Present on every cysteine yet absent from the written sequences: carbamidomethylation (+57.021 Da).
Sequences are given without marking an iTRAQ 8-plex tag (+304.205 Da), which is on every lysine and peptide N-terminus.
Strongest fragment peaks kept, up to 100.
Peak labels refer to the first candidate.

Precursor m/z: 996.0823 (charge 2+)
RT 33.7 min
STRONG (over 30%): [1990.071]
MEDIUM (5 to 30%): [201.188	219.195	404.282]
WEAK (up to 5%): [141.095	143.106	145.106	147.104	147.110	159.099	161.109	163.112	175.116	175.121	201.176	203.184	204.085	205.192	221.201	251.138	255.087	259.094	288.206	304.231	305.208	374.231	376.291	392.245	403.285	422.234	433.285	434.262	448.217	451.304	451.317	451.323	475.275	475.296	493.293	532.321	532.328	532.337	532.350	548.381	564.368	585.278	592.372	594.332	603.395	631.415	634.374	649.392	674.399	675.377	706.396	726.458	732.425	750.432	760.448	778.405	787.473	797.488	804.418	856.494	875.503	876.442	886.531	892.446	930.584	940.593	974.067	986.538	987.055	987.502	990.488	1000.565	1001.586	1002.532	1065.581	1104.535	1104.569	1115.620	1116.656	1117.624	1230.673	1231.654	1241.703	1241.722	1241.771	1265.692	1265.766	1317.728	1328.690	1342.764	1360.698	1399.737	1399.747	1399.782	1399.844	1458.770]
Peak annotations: 175.121 is y1 +R, 288.206 is y2 +L, 726.458 is y6, 797.488 is y7 +A, 1241.722 is y11, 1342.764 is y12 +T, 1399.782 is y13 +G, 392.245 is b1 +S, 493.293 is b2 +T, 592.372 is b3 +V, 649.392 is b4 +G, 750.432 is b5 +T, 1265.692 is b10, 475.275 is b2-H2O, 732.425 is b5-H2O, 564.368 is a3, 987.055 is prec-H2O(2+)
ID: STVGTPAYIAPEVLLR
Estimated confidence: probable
Also possible: nothing close
Mods: only the fixed ones | Molecular formula: C84[13C]7H151N22[15N]O26 | Theoretical neutral mass: 1990.1406 Da | Precursor mass error: +4.8 ppm | Matched intensity: 13% | Bonds covered: 9 of 15 | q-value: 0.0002 | Residues whose order the peaks leave open: P6-I9, P11-L14

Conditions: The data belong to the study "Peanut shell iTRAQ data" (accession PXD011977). The sample comes from Arachis hypogaea. Sample details: run type: fraction series; material: shell; extract: high-pH reversed-phase peptide fraction; itraq channels: mixed treatment conditions. Protein digestion was performed with trypsin. Source instrument: TripleTOF 5600.